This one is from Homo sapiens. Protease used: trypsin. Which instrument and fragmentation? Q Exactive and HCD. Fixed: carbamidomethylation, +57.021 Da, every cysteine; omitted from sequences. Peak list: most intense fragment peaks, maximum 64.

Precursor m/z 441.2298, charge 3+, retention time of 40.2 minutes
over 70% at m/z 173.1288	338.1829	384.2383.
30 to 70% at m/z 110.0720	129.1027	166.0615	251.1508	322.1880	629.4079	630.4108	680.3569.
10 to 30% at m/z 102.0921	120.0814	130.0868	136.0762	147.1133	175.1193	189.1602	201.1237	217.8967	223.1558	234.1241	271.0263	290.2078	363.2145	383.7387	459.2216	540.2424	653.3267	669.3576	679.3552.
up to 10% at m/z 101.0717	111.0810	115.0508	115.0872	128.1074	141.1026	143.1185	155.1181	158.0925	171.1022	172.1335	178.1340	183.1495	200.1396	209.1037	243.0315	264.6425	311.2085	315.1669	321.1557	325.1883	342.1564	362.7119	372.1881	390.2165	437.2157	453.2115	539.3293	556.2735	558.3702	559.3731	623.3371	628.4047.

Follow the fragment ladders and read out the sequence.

The precursor is at m/z 441.2298, its charge is 3+, and its neutral mass is 1320.668 Da.

y ladder as read from the C-terminus, with water plus a proton (19.018) as the base:
y1 175.1193: +156.1015 = R
y2 338.1829: +163.0636 = Y
y3 453.2115: +115.0286 = D
y4 540.2424: +87.0309 = S
y5 653.3267: +113.0843 = L/I
Interval from the last y ion to the full peptide (MH+): 668.35 = an unread stretch

The b-ion series, read from the N-terminus, with a start of 1.007 (one proton):
b? 372.1881: +371.1808 = an unread stretch
b? 459.2216: +87.0335 = S
b? 556.2735: +97.0519 = P
b? 669.3576: +113.0841 = L/I

What the steps support is [371.1808]SPLLSDYR; they leave the rest open. I and L are not distinguished.

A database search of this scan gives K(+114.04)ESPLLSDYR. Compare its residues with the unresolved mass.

371.1808: K(+114.04)E, 371.180 by calculation
Total: 1320.667 Da calculated, 1320.668 Da from the precursor.

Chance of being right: 99%
Fragment annotation: immonium Y at 136.0762 | y1-NH3 at 158.0925 | y1 at 175.1193 | y2-NH3 at 321.1557 | y2 at 338.1829 | b2 at 372.1881 | y3 at 453.2115 | b3 at 459.2216 | y4 at 540.2424 | b4 at 556.2735 | y5 at 653.3267 | b5 at 669.3576